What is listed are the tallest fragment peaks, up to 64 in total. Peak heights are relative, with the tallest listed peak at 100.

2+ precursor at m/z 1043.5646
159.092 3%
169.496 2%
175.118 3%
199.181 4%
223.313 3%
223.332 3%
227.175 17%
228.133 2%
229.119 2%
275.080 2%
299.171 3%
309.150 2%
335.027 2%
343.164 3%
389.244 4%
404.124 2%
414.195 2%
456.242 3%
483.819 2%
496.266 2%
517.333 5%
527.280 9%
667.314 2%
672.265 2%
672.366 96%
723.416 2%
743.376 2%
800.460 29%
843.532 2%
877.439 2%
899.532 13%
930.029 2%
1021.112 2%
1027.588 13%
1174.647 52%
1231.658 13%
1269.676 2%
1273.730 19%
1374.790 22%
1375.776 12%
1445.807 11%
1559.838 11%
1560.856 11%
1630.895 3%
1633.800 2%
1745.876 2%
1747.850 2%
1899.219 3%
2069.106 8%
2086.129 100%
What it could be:
1. LDLNANATVFQVKPGELTR, very high
Mods: none
Chemical formula: C92H152N26O29
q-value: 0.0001
Source protein: Copper-containing nitrite reductase (nirK, A0A060HKX3)
Protein's organism: Nitrososphaera viennensis
Observed mass: 2085.115 Da
Order not shown by the fragments: L1-D2, L3-N4, P14-E16, L17-T18
Explained peaks:
2086.129: p
672.366: y6
1174.647: y10
800.460: y7
1374.790: y12
1273.730: y11
1027.588: y9
899.532: y8
1445.807: y13
1559.838: y14
527.280: b5
389.244: y3
175.118: y1
456.242: b4
299.171: int LNA
1630.895: y15
723.416: y13^2
229.119: b2
228.133: int LN
414.195: int DLNA

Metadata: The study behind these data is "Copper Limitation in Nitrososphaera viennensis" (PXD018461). Sample organism: Nitrososphaera viennensis EN76. Sample conditions: strain: EN76; material: cells; treatment: copper limitation (TETA chelator); time: 13 days; extract: TRIzol protein extract. For digestion, trypsin was used. Measured on Q Exactive Plus. Multiply charged fragments may be listed at their singly charged m/z, since the data were charge-deconvoluted.